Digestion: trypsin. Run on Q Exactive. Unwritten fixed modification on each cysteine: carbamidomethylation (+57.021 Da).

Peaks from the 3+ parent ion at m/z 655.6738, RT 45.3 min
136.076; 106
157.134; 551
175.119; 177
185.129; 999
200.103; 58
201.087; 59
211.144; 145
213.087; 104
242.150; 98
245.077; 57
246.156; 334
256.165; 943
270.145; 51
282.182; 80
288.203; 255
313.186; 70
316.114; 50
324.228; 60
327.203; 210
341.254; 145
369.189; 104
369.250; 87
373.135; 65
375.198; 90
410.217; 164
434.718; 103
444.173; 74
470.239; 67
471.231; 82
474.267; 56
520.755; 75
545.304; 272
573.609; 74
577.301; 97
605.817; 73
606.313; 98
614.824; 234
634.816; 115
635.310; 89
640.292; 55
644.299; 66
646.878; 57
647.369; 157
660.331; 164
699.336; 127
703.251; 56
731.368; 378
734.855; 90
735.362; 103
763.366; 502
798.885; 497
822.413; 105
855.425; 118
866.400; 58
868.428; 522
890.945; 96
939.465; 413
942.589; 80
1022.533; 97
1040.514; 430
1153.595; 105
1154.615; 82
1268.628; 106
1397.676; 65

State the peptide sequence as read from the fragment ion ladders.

The precursor ion (m/z 655.6738, charge 3+) has a neutral mass of 1964.000 Da.

The y ladder begins at 19.018 (water plus a proton) and is read from the C-terminus:
y1 175.119: +156.101 = R
y2 246.156: +71.037 = A
y3 375.198: +129.042 = E
y4 474.267: +99.069 = V
y5 545.304: +71.037 = A
y6 660.331: +115.027 = D
y7 731.368: +71.037 = A
y8 868.428: +137.060 = H
y9 939.465: +71.037 = A
y10 1040.514: +101.049 = T
y11 1153.595: +113.081 = L/I
y12 1268.628: +115.033 = D
y13 1397.676: +129.048 = E
End of the y ladder to MH+: 567.33 = an open gap

For the b series, read from the N-terminus and start from a proton (1.007):
b2 185.129: +184.122 = possibly A + L/I
b3 256.165: +71.036 = A
b4 369.250: +113.085 = L/I

b 369.250 plus y 1397.676 differs from the neutral mass plus two protons by 199.09 = possibly A + Q

Reading, N- to C-terminus: [gap 184.122]AL[gap 199.09]EDLTAHADAVEAR (unresolved stretches are given as masses). L is written for L/I.

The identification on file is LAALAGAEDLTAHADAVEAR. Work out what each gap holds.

Gap 184.122 -> LA (184.121)
Gap 199.09 -> AGA (199.096)
The whole peptide comes to 1963.996 Da, against 1964.000 measured.

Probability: 0.99
Fragment matches:
y1	175.119
y2	246.156
y3	375.198
y4	474.267
y5	545.304
y6	660.331
y7	731.368
y8	868.428
y8(2+)	434.718
y9	939.465
y9(2+)	470.239
y10	1040.514
y10(2+)	520.755
y11	1153.595
y11(2+)	577.301
y12	1268.628
y12(2+)	634.816
y13	1397.676
y13(2+)	699.336
y14(2+)	734.855
y15(2+)	763.366
y16(2+)	798.885
y17(2+)	855.425
y18(2+)	890.945
b2	185.129
b3	256.165
b4	369.250
a2	157.134
a4	341.254
internal AGA	200.103
internal AE	201.087
internal LAG	242.150
internal ED	245.077
internal ALAG	313.186
internal AED	316.114
internal AALA	327.203
internal GAED	373.135
y14(2+) 13C	735.362